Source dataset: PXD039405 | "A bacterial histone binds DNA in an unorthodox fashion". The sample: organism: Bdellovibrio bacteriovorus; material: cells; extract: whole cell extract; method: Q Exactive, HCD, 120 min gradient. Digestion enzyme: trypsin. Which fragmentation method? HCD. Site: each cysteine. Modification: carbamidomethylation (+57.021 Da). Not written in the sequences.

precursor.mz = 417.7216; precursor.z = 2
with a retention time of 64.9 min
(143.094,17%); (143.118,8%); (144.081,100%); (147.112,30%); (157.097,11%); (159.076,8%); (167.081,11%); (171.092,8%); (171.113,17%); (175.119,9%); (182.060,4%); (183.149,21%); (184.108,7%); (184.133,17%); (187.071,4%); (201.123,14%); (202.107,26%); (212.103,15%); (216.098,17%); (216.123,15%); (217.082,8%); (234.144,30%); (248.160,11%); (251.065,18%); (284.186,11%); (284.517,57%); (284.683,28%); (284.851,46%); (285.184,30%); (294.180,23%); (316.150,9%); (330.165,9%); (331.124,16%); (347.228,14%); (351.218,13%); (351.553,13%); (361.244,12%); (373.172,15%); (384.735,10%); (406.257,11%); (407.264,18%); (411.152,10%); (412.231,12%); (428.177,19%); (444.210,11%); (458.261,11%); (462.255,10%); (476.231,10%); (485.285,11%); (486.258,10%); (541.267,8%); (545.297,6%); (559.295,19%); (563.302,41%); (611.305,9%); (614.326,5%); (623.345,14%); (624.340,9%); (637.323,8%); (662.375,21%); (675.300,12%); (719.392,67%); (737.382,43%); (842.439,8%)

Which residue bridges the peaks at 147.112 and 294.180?
Here the gap is 147.068, a match for phenylalanine (F) with its residue mass of 147.068.

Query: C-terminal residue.
Lysine, symbol K.

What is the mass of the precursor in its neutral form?
Mass (neutral) 833.429 Da, computed as (m/z − 1.00728) × 2.

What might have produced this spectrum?
PNTDLFK - probable

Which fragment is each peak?
147.112  y_1
184.108  a_2
212.103  b_2
294.180  y_2
407.264  y_3
411.152  b_4-NH3
428.177  b_4
541.267  b_5
623.345  y_5
737.382  y_6

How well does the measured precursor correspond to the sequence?
Since the calculated m/z is 417.7214, the error works out to +0.4 ppm.

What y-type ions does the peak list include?
y1, y2, y3, y5 and y6.

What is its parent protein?
Thioredoxin reductase (B9G79_16505, A0A1Z3NC99, Bdellovibrio bacteriovorus), residues 245 to 251 (other genes whose proteins hold it: 1).